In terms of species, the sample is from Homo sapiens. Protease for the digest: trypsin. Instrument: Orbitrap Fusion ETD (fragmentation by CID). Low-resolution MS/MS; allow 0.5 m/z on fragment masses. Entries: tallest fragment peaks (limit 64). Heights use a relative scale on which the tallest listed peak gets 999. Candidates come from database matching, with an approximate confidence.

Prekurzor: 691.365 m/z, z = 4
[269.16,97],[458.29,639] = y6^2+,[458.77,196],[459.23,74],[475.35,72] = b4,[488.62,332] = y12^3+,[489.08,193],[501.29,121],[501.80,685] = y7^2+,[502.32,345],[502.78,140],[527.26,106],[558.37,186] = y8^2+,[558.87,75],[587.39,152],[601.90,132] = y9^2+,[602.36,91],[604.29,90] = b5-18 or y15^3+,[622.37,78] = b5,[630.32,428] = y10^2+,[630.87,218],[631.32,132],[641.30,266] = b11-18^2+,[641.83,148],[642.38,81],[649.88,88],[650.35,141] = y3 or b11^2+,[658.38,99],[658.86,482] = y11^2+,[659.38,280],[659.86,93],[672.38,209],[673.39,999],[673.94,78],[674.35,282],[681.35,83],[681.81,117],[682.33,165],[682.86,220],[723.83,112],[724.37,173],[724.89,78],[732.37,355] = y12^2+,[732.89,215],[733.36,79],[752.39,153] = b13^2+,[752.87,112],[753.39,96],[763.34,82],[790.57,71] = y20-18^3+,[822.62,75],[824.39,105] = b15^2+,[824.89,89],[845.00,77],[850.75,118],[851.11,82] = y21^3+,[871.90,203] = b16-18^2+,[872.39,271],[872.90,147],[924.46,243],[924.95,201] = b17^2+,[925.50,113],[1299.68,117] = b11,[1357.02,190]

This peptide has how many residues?
The peptide has 23 residues.

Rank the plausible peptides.
LVYVFSQDFTVFGGSLSGAHAQK[iTRAQ8plex], confident, 99%

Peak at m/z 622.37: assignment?
The ion b5 accounts for m/z 622.37: the first 5 residues (LVYVF), charge 1+.

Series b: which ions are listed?
b4, b5, b11, b13, b15 and b17.